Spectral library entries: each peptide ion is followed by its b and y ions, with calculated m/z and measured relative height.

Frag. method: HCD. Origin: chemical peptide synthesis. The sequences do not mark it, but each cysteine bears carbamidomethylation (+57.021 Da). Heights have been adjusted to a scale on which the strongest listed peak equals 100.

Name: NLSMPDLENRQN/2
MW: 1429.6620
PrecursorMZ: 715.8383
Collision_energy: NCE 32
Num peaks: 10
228.134 45 b2
315.166 17 b3
493.239 16 y8(2+)
531.263 5 y4
660.306 5 y5
773.390 18 y6
888.417 5 y7
985.470 100 y8
1116.510 16 y9
1203.542 29 y10

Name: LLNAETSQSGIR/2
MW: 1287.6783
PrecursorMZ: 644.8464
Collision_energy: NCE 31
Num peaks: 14
175.119 12 y1
227.175 32 b2
341.218 23 b3
345.224 6 y3
412.255 7 b4
432.257 9 y4
560.315 9 y5
588.304 3 y11(2+)
647.347 33 y6
748.395 72 y7
877.437 67 y8
948.474 47 y9
1062.517 100 y10
1175.601 3 y11

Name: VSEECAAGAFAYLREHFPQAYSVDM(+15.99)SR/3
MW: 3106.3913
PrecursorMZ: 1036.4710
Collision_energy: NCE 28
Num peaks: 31
175.119 14 y1
187.108 22 b2
316.150 11 b3
409.186 39 y3
445.193 19 b4
585.266 38 y10(2+)
605.224 10 b5
658.801 16 y11(2+)
676.261 13 b6
710.314 10 y6
747.298 14 b7
804.319 7 b8
869.902 13 y14(2+)
873.377 14 y7
875.356 13 b9
896.410 44 b16(2+)
926.444 14 y15(2+)
944.414 20 y8
969.944 71 b17(2+)
1007.976 14 y16(2+)
1043.494 30 y17(2+)
1117.028 32 y18(2+)
1118.018 59 b20(2+)
1152.547 21 y19(2+)
1169.526 100 y10
1181.058 72 y20(2+)
1216.576 58 y21(2+)
1252.095 32 y22(2+)
1316.594 22 y11
1332.110 18 y23(2+)
1396.631 9 y24(2+)

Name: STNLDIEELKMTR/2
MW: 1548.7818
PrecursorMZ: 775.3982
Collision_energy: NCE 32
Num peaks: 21
175.119 28 y1
189.087 14 b2
276.167 13 y2
303.130 38 b3
407.207 25 y3
416.214 8 b4
510.281 8 y8(2+)
531.241 19 b5
535.302 23 y4
624.337 9 y10(2+)
644.325 6 b6
648.386 20 y5
681.358 14 y11(2+)
731.882 12 y12(2+)
777.429 33 y6
906.471 72 y7
1019.555 48 y8
1134.582 100 y9
1247.666 23 y10
1274.630 6 b11
1361.709 18 y11

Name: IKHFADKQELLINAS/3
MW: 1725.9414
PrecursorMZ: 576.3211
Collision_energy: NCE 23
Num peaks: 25
106.050 28 y1
177.087 24 y2
242.186 5 b2
291.130 10 y3
356.692 1 b6(2+)
379.245 2 b3
404.214 3 y4
420.740 1 b7(2+)
484.769 2 b8(2+)
508.293 3 y9(2+)
517.298 1 y5
549.291 6 b9(2+)
597.351 2 b5
605.833 17 b10(2+)
662.375 63 b11(2+)
712.378 4 b6
718.917 62 b12(2+)
743.388 1 y13(2+)
759.425 1 y7
775.938 100 b13(2+)
811.457 64 b14(2+)
840.473 1 b7
1097.574 1 b9
1210.658 1 b10
1323.742 1 b11